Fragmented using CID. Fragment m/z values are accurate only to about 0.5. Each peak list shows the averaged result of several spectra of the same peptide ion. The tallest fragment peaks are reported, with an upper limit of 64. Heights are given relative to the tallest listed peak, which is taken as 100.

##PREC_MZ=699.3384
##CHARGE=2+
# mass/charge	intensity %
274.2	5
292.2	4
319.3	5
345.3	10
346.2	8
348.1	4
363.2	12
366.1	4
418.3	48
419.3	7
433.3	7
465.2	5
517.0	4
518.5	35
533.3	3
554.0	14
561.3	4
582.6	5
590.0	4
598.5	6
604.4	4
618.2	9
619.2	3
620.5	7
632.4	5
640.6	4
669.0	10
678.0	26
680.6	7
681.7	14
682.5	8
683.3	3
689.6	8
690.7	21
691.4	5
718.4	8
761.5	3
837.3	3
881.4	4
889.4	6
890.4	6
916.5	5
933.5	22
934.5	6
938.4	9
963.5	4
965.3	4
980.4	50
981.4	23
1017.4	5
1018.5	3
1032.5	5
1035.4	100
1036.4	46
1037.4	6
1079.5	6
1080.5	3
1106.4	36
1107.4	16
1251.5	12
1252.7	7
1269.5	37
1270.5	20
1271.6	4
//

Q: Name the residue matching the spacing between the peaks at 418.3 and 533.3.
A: A residue mass of 115.0, that of aspartate (D), matches the observed gap of 115.0.

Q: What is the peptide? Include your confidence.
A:
1. KYAPGYNADVGDK, confident, 99%

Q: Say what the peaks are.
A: 1035.4 y10 | 980.4 b9 | 418.3 y4 | 1036.4 y10 M+1 | 1269.5 y12 | 1106.4 y11 | 518.5 y10^2 | 981.4 b9 M+1 | 1270.5 y12 M+1 | 1107.4 y11 M+1 | 554.0 y11^2 | 363.2 b3 | 1251.5 b12 | 938.4 y9 | 718.4 y7 | 1252.7 b12 M+1 | 419.3 y4 M+1 | 1079.5 b10 | 1017.4 y10-18 | 274.2 b2-18 | 292.2 b2 | 881.4 y8 | 604.4 y6 | 533.3 y5 | 1080.5 b10 M+1

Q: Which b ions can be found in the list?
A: b2, b3, b9, b10 and b12.

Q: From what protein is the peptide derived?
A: NADH dehydrogenase [ubiquinone] 1 alpha subcomplex subunit 10, mitochondrial (Ndufa10, Q561S0), residues 338 to 350.